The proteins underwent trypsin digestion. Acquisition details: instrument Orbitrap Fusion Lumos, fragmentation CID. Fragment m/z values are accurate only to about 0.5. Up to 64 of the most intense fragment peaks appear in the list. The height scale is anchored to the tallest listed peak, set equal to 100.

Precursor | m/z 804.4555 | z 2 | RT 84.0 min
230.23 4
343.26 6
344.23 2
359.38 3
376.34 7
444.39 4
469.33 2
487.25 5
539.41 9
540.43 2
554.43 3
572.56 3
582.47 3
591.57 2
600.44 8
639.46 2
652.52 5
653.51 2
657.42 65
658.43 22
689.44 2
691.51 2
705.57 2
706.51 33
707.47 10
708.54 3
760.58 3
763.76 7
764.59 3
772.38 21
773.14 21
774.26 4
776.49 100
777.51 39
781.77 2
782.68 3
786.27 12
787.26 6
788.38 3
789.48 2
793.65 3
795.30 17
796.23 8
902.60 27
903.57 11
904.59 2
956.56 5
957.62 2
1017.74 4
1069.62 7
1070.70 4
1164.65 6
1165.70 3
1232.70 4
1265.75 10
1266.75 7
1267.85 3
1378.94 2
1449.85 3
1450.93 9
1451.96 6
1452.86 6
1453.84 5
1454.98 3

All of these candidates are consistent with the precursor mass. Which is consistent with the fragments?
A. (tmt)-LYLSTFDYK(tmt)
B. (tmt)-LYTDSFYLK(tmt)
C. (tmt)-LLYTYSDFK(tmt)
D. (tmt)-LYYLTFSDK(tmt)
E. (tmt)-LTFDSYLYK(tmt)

E
The b and y ion matches total 8 for A, 6 for B, 5 for C, 5 for D and 16 for E.

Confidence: 0.99
Ion assignments: 376.34 is y1 +K(tmt); 539.41 is y2 +Y; 652.52 is y3 +L; 902.60 is y5 +SY; 1017.74 is y6 +D; 1164.65 is y7 +F; 1265.75 is y8 +T; 343.26 is b1 +(tmt)-L; 444.39 is b2 +T; 591.57 is b3 +F; 706.51 is b4 +D; 956.56 is b6 +SY; 1069.62 is b7 +L; 1232.70 is b8 +Y; 359.38 is y1-NH3; 689.44 is b4-NH3; 776.49 is b5-NH3; 795.30 is parent-H2O++; 540.43 is y2 M+1; 653.51 is y3 M+1; 707.47 is b4 M+1; 777.51 is b5-NH3 M+1; 903.57 is y5 M+1; 957.62 is b6 M+1; 1070.70 is b7 M+1; 1165.70 is y7 M+1; 1266.75 is y8 M+1